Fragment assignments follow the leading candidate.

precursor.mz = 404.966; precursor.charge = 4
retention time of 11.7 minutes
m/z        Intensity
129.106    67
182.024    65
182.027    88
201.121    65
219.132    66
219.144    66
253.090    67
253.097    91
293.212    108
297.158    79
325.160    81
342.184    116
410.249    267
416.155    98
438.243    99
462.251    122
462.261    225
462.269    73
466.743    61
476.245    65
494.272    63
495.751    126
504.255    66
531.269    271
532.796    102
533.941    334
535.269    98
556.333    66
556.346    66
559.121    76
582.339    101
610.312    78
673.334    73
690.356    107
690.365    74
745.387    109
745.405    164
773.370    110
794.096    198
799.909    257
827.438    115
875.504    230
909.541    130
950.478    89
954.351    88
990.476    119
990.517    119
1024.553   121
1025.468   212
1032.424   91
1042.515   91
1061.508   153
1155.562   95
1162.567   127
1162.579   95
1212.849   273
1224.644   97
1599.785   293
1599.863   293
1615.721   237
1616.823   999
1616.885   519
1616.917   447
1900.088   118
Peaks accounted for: 462.25 [y4+]; 690.37 [y6+]; 827.44 [y7+]; 990.48 [y8+]; 495.75 [y8++]; 1061.51 [y9+]; 531.27 [y9++]; 1162.58 [y10+]; 342.18 [b3+]; 1042.52 [b9+]; 673.33 [y6-NH3+]; 325.16 [b3-NH3+]; 438.24 [b4-NH3+]; 219.13 [b4-H2O++]; 1025.47 [b9-NH3+]
Matches:
  QRGLTAYHDISLDK - very strong
Theoretical neutral mass: 1615.8318 Da
Bond coverage: 8 of 13
Precursor neutral mass: 1615.835 Da
Residues the ladder does not order: Q1-G3, S11-K14

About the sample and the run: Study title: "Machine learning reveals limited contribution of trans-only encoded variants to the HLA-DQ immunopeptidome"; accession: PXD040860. Material from Homo sapiens was analysed. Sample conditions: run type: fraction series; material: HLA-homozygous B lymphoblastoid cells; medium: RPMI with 15% fetal bovine serum and sodium pyruvate; extract: HLA-DQ-bound peptides (SPVL3 antibody affinity eluate); fraction: RP-HPLC fraction 18. These peptides were analyzed without prior protease digestion. Note that the instrument was TripleTOF 5600.